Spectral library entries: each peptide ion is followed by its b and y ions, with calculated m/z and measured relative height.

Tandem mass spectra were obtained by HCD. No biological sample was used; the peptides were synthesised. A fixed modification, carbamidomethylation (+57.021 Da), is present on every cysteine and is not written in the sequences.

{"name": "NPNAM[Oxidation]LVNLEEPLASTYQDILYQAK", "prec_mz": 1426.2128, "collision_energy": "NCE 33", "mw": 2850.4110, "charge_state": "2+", "peak_mz": [147.113, 212.103, 218.150, 326.146, 346.208, 397.183, 509.272, 544.218, 622.356, 657.302, 735.440, 756.371, 850.467, 983.498, 1141.589, 1242.636, 1329.668, 1400.706, 1610.842, 1739.885], "rel": [120, 621, 142, 336, 447, 508, 859, 376, 615, 428, 471, 558, 378, 216, 214, 215, 469, 275, 1000, 254], "ion": ["y1", "b2", "y2", "b3", "y3", "b4", "y4", "b5", "y5", "b6", "y6", "b7", "y7", "b9", "y9", "y10", "y11", "y12", "y14", "y15"]}

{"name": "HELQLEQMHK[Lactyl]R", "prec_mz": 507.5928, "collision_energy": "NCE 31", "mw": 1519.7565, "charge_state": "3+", "peak_mz": [175.119, 254.629, 256.651, 267.109, 311.171, 322.171, 375.235, 375.693, 380.193, 386.200, 450.721, 512.294, 571.293, 621.336, 627.835, 643.334, 692.356, 750.378, 771.393, 878.437, 900.436, 1009.477, 1013.520], "rel": [1000, 62, 176, 290, 33, 65, 231, 35, 151, 51, 23, 272, 28, 205, 65, 288, 211, 147, 241, 67, 78, 11, 16], "ion": ["y1", "b4++", "y3++", "b2", "b5++", "y4++", "y2", "b6++", "b3", "y5++", "y6++", "y3", "y8++", "b5", "y9++", "y4", "y10++", "b6", "y5", "b7", "y6", "b8", "y7"]}

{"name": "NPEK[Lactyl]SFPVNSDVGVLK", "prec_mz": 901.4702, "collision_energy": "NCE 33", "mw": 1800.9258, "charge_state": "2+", "peak_mz": [147.113, 212.103, 260.197, 341.146, 359.265, 416.287, 514.293, 515.355, 541.262, 543.267, 587.827, 628.294, 630.382, 644.296, 717.414, 731.401, 775.362, 831.457, 844.449, 930.525, 971.483, 1027.578, 1174.647, 1261.679, 1287.585, 1461.795, 1590.837], "rel": [88, 233, 116, 233, 23, 212, 19, 185, 153, 8, 23, 86, 54, 7, 75, 9, 45, 134, 48, 45, 31, 1000, 285, 423, 13, 146, 31], "ion": ["y1", "b2", "y2", "b3", "y3", "y4", "y10++", "y5", "b4", "b9++", "y11++", "b5", "y6", "b11++", "y7", "y13++", "b6", "y8", "y15++", "y9", "b8", "y10", "y11", "y12", "b11", "y13", "y14"]}

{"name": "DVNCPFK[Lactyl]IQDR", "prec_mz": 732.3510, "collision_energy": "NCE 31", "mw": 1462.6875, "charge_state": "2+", "peak_mz": [175.119, 215.103, 290.146, 329.146, 418.204, 439.740, 488.267, 489.176, 531.289, 587.782, 731.405, 878.473, 975.526, 1135.556, 1249.599, 1289.583], "rel": [725, 589, 58, 227, 333, 23, 382, 86, 204, 14, 228, 96, 1000, 5, 10, 75], "ion": ["y1", "b2", "y2", "b3", "y3", "y6++", "y7++", "b4", "y4", "b9++", "y5", "y6", "y7", "y8", "y9", "b10"]}

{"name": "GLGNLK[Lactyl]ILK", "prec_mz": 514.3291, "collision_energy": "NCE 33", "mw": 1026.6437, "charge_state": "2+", "peak_mz": [147.113, 171.113, 228.134, 260.197, 342.177, 373.281, 455.261, 573.397, 686.481, 768.461, 800.524, 857.545], "rel": [452, 302, 275, 247, 20, 177, 21, 261, 188, 9, 134, 1000], "ion": ["y1", "b2", "b3", "y2", "b4", "y3", "b5", "y4", "y5", "b7", "y6", "y7"]}

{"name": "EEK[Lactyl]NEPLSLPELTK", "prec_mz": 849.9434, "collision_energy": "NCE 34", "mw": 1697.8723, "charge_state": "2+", "peak_mz": [147.113, 248.160, 259.092, 361.245, 459.209, 587.340, 700.424, 787.456, 900.540, 997.593, 1126.635, 1240.678], "rel": [205, 139, 69, 166, 198, 1000, 131, 160, 89, 496, 79, 112], "ion": ["y1", "y2", "b2", "y3", "b3", "y5", "y6", "y7", "y8", "y9", "y10", "y11"]}

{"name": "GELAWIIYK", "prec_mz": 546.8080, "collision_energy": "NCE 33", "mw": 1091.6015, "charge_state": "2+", "peak_mz": [147.113, 187.071, 300.155, 310.176, 423.260, 536.344, 557.272, 722.424, 793.461, 906.545], "rel": [512, 1000, 356, 848, 540, 327, 44, 659, 785, 359], "ion": ["y1", "b2", "b3", "y2", "y3", "y4", "b5", "y5", "y6", "y7"]}

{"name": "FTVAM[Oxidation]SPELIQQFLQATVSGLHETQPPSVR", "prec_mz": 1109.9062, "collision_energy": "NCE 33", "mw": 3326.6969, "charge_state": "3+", "peak_mz": [175.119, 249.123, 348.192, 419.229, 458.272, 525.770, 555.325, 683.383, 784.431, 879.392, 913.474, 1050.533, 1163.617, 1220.638, 1307.670, 1406.739, 1507.786, 1578.823, 1706.882, 1819.966], "rel": [303, 218, 96, 116, 142, 141, 1000, 138, 237, 132, 245, 446, 111, 198, 432, 162, 189, 356, 130, 99], "ion": ["y1", "b2", "b3", "b4", "y4", "y9++", "y5", "y6", "y7", "b8", "y8", "y9", "y10", "y11", "y12", "y13", "y14", "y15", "y16", "y17"]}

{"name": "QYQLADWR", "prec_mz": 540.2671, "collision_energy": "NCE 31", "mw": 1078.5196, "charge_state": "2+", "peak_mz": [175.119, 292.129, 330.677, 361.198, 394.706, 420.188, 476.225, 533.272, 547.262, 604.309, 660.346, 719.336, 788.405, 951.468], "rel": [139, 129, 7, 1000, 6, 48, 130, 7, 334, 10, 304, 1, 285, 40], "ion": ["y1", "b2", "y5++", "y2", "y6++", "b3", "y3", "b4", "y4", "b5", "y5", "b6", "y6", "y7"]}

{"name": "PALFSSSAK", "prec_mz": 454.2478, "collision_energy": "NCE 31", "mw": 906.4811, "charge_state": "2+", "peak_mz": [147.113, 169.097, 218.150, 282.181, 305.182, 370.203, 392.214, 429.250, 479.246, 516.282, 626.314, 739.398, 761.383, 810.436], "rel": [607, 1000, 80, 181, 119, 5, 171, 19, 244, 30, 628, 729, 6, 596], "ion": ["y1", "b2", "y2", "b3", "y3", "y7++", "y4", "b4", "y5", "b5", "y6", "y7", "b8", "y8"]}

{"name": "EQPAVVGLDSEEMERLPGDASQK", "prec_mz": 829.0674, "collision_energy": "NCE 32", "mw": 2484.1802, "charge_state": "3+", "peak_mz": [138.089, 147.113, 258.108, 275.171, 351.674, 355.161, 362.203, 426.198, 433.241, 525.267, 548.267, 616.309, 702.342, 745.351, 788.867, 815.426, 846.381, 892.430, 902.923, 931.433, 971.527, 980.968, 1030.502, 1062.499, 1066.020, 1114.547, 1231.610, 1360.653, 1385.625, 1576.727], "rel": [23, 187, 510, 88, 13, 105, 39, 42, 396, 88, 71, 92, 392, 7, 438, 82, 302, 24, 144, 1000, 27, 535, 355, 12, 135, 260, 9, 52, 15, 6], "ion": ["y2++", "y1", "b2", "y2", "y7++", "b3", "y3", "b4", "y4", "b5", "y5", "y11++", "y7", "y13++", "y14++", "y8", "y15++", "b16++", "y16++", "y17++", "y9", "y18++", "y19++", "b20++", "y20++", "y21++", "y11", "y12", "b13", "y14"]}

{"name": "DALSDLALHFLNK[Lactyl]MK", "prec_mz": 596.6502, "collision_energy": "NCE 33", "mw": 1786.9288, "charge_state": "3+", "peak_mz": [147.113, 187.071, 278.153, 300.155, 387.187, 426.736, 478.269, 495.265, 502.214, 551.807, 587.326, 592.312, 598.819, 615.298, 643.868, 686.336, 701.382, 705.396, 744.898, 801.440, 836.958, 852.465, 936.479, 989.524, 1102.608, 1173.645, 1286.729, 1401.756, 1488.788], "rel": [166, 816, 180, 272, 471, 3, 136, 557, 10, 162, 208, 302, 2, 3, 305, 2, 266, 406, 1000, 349, 5, 818, 4, 910, 306, 191, 25, 14, 8], "ion": ["y1", "b2", "y2", "b3", "b4", "y6++", "y3", "y7++", "b5", "y8++", "y9++", "y4", "b11++", "b6", "y10++", "b7", "y11++", "y5", "y12++", "y13++", "y14++", "y6", "b9", "y7", "y8", "y9", "y10", "y11", "y12"]}

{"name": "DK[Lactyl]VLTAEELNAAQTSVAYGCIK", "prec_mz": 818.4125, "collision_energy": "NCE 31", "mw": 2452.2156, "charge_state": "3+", "peak_mz": [147.113, 260.197, 316.150, 415.219, 420.228, 477.249, 479.740, 499.752, 528.303, 593.304, 628.822, 640.312, 700.388, 711.349, 810.418, 829.430, 912.943, 958.473, 998.498, 1020.009, 1126.556, 1197.593, 1256.637, 1753.843], "rel": [553, 72, 1000, 400, 78, 89, 73, 133, 179, 35, 30, 38, 47, 36, 31, 26, 33, 45, 100, 21, 36, 103, 83, 16], "ion": ["y1", "y2", "b2", "b3", "y3", "y4", "b8++", "y9++", "b4", "b10++", "b11++", "y5", "b6", "y6", "y7", "b7", "y17++", "b8", "y9", "y19++", "y10", "y11", "b11", "y16"]}